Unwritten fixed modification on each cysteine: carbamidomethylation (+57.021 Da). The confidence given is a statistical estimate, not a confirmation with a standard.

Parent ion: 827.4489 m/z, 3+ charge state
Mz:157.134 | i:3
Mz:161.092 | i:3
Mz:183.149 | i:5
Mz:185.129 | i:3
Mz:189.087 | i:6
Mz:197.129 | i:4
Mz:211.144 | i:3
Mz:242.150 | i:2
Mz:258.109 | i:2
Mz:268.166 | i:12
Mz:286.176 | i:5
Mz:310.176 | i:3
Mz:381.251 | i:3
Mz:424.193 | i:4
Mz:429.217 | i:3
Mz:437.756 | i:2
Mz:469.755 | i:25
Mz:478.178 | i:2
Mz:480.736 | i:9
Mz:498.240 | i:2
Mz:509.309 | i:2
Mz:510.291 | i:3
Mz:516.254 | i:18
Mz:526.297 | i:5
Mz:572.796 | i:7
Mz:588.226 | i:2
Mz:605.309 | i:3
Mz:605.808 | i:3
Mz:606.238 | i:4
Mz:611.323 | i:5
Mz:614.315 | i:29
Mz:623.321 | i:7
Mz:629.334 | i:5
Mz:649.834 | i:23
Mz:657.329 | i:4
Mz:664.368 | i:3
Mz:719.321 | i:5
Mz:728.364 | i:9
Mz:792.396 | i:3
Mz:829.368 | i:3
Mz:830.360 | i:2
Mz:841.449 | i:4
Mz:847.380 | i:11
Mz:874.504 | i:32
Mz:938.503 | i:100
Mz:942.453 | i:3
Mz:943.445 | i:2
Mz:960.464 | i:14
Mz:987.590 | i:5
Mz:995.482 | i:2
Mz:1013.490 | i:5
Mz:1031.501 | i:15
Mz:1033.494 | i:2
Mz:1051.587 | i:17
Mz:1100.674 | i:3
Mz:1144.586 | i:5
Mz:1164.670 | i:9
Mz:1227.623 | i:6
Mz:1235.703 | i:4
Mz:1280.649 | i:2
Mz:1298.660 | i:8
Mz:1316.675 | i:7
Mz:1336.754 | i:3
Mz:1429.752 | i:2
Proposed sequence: TSSSDQLQIALTAILPIAM(ox)SIYK - 99%
Modifications: oxidation on M19
Calculated mass: 2479.3244 Da
Mass error: +0.2 ppm
Bond coverage: 17 of 22
Species: Arabidopsis thaliana
Observed mass: 2479.325 Da
Stretches of unproven order: T1-S2, S3-D5, S20-I21, Y22-K23
Labelled peaks: 938.503: y8, 874.504: y8-CH4SO, 469.755: y8++, 516.254: internal PIAM(ox)S, 1051.587: y9, 1031.501: b10, 960.464: b9, 268.166: internal ALT-H2O, 847.380: b8, 1164.670: y10, 728.364: y6, 1298.660: b13-H2O, 1316.675: b13, 189.087: b2, 1227.623: b12-H2O, 183.149: internal LP-CO, 1144.586: b11, 987.590: y9-CH4SO, 719.321: b7, 526.297: y9++, 629.334: internal PIAM(ox)SI, 286.176: internal ALT, 1013.490: b10-H2O, 841.449: y7, 657.329: y5, 1235.703: y11, 606.238: b6, 211.144: internal LP, 1336.754: y12, 1100.674: y10-CH4SO, 664.368: y6-CH4SO, 510.291: y4, 942.453: b9-H2O, 429.217: internal PIAM(ox), 310.176: y2, 161.092: a2, 185.129: internal IA, 829.368: b8-H2O, 157.134: internal IA-CO, 478.178: b5, 1429.752: b14, 588.226: b6-H2O, 437.756: y8-CH4SO++, 943.445: b9-NH3, 830.360: b8-NH3, 258.109: b3-H2O, 242.150: internal QL

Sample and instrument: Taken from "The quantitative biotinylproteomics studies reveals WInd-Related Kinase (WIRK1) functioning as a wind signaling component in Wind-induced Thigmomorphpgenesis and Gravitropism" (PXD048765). Organism: Arabidopsis thaliana. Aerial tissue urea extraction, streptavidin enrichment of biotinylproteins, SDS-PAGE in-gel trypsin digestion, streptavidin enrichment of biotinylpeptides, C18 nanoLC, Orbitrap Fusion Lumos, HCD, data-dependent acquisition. Sample conditions: material: aerial parts; treatment: wind 4 m/s for 5 min; genotype: MKK2-TurboID transgenic. The instrument used was Orbitrap Fusion Lumos.